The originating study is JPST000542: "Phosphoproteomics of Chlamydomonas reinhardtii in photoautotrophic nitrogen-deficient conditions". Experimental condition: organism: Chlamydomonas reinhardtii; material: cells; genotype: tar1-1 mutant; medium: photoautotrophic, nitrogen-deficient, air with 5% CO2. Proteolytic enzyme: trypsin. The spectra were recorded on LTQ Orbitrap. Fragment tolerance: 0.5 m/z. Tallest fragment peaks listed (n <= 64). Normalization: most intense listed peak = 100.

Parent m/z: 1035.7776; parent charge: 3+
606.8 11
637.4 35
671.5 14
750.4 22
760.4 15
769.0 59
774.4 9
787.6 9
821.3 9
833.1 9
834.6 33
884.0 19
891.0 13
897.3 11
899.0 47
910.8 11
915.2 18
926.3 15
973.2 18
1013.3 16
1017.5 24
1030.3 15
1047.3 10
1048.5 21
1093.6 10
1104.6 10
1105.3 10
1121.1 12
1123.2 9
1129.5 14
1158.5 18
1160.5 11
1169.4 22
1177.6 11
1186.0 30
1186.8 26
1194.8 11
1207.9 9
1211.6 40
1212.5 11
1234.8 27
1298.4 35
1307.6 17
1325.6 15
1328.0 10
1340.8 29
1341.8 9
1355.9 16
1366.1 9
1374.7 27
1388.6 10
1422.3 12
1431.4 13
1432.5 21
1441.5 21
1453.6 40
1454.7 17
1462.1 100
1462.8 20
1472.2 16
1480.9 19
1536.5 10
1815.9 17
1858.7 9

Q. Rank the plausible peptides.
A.
1) IS[Phospho]DDEEEDDQGKQPVEFDQAINYVNK - almost certain, 99%

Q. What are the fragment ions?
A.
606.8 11 ?
637.4 35 y5
671.5 14 ?
750.4 22 y6
760.4 15 ?
769.0 59 y13++
774.4 9 ?
787.6 9 ?
821.3 9 ?
833.1 9 y14++
834.6 33 b15-H3PO4++
884.0 19 ?
891.0 13 ?
897.3 11 y15++
899.0 47 b16-H3PO4++
910.8 11 ?
915.2 18 ?
926.3 15 ?
973.2 18 ?
1013.3 16 b8
1017.5 24 ?
1030.3 15 ?
1047.3 10 y18++
1048.5 21 ?
1093.6 10 ?
1104.6 10 y19++
1105.3 10 ?
1121.1 12 ?
1123.2 9 ?
1129.5 14 b20-H3PO4++
1158.5 18 b10-H3PO4
1160.5 11 ?
1169.4 22 y20++ or b20-H2O++
1177.6 11 ?
1186.0 30 b21-H3PO4++
1186.8 26 ?
1194.8 11 ?
1207.9 9 ?
1211.6 40 y10
1212.5 11 y10 13C
1234.8 27 ?
1298.4 35 y22++
1307.6 17 ?
1325.6 15 ?
1328.0 10 ?
1340.8 29 y11
1341.8 9 y11 13C
1355.9 16 y23++
1366.1 9 ?
1374.7 27 ?
1388.6 10 ?
1422.3 12 ?
1431.4 13 b25-H3PO4++
1432.5 21 ?
1441.5 21 b12
1453.6 40 ?
1454.7 17 ?
1462.1 100 ?
1462.8 20 ?
1472.2 16 ?
1480.9 19 ?
1536.5 10 ?
1815.9 17 ?
1858.7 9 ?